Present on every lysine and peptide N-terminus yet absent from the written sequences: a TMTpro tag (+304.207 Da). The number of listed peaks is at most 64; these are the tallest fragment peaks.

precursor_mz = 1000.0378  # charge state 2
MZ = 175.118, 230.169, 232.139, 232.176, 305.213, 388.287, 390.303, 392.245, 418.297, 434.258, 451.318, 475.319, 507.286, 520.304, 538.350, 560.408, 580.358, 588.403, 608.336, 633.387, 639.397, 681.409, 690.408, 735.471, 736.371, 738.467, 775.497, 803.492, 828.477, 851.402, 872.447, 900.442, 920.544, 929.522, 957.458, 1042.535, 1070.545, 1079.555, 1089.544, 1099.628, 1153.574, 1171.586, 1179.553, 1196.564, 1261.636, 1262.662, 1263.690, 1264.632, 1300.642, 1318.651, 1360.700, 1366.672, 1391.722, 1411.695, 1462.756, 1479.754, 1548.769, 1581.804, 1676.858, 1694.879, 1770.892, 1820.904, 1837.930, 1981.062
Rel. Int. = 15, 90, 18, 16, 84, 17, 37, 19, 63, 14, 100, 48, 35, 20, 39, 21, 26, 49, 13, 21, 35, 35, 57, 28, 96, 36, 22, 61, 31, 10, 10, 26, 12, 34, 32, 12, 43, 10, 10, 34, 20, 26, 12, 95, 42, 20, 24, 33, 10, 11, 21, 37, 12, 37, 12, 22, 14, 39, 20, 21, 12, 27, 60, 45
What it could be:
1. W[+15.9949]TEYGLTFTEK (probable)
Modifications: oxidation on W1
Elemental formula: C81[13C]14H141N15[15N]4O27
Cleavages seen: 9 of 10
Protein: Non-selective voltage-gated ion channel VDAC1 (Vdac1, Q60932)
Order not fixed by the main ion series: E3-Y4
Assignments: 305.21 cleaved tag | 451.32 y1 | 507.29 b1 | 580.36 y2 | 608.34 b2 | 681.41 y3 | 828.48 y4 | 872.45 a4 | 900.44 b4 | 929.52 y5 | 957.46 b5 | 1070.55 b6 | 1099.63 y7 | 1153.57 b7-H2O | 1171.59 b7 | 1300.64 b8-H2O | 1318.65 b8 | 1391.72 y9 | 1548.77 b10

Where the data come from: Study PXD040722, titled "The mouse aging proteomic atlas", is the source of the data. The sample was prepared from Mus musculus. Digested with trypsin. The measurements were made on Orbitrap Fusion Lumos.